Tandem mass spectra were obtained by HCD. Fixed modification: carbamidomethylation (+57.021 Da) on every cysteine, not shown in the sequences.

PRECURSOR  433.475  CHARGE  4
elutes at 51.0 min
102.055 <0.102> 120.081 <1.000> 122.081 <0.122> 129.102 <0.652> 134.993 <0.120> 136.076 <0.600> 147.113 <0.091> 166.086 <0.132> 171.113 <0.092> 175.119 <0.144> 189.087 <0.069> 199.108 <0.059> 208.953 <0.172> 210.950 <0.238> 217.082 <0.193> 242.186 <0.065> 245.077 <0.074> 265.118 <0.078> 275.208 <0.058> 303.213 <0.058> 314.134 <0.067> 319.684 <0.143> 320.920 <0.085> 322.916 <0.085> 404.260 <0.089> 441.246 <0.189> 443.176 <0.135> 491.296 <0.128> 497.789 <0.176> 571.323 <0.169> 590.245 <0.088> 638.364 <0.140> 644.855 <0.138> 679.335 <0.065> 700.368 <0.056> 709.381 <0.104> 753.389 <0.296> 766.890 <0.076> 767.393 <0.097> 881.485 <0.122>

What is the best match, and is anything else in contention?
1. PTDEFFLKDFSTKR (prob. 99%)

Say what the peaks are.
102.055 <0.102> [immonium E] 120.081 <1.000> [immonium F] 122.081 <0.122> [none] 129.102 <0.652> [none] 134.993 <0.120> [none] 136.076 <0.600> [none] 147.113 <0.091> [none] 166.086 <0.132> [none] 171.113 <0.092> [a2] 175.119 <0.144> [y1] 189.087 <0.069> [internal ST] 199.108 <0.059> [b2] 208.953 <0.172> [none] 210.950 <0.238> [none] 217.082 <0.193> [internal TD] 242.186 <0.065> [internal LK] 245.077 <0.074> [internal DE] 265.118 <0.078> [none] 275.208 <0.058> [none] 303.213 <0.058> [y2] 314.134 <0.067> [b3] 319.684 <0.143> [y5 2+] 320.920 <0.085> [none] 322.916 <0.085> [none] 404.260 <0.089> [y3] 441.246 <0.189> [y7 2+] 443.176 <0.135> [b4] 491.296 <0.128> [y4] 497.789 <0.176> [y8 2+] 571.323 <0.169> [y9 2+] 590.245 <0.088> [b5] 638.364 <0.140> [y5] 644.855 <0.138> [y10 2+] 679.335 <0.065> [none] 700.368 <0.056> [y11-H2O 2+] 709.381 <0.104> [y11 2+] 753.389 <0.296> [y6] 766.890 <0.076> [y12 2+] 767.393 <0.097> [y12 2+ iso1] 881.485 <0.122> [y7]

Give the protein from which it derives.
Collagen alpha-3(VI) chain (COL6A3, P12111), residues 1687 to 1700.

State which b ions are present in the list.
b2, b3, b4 and b5.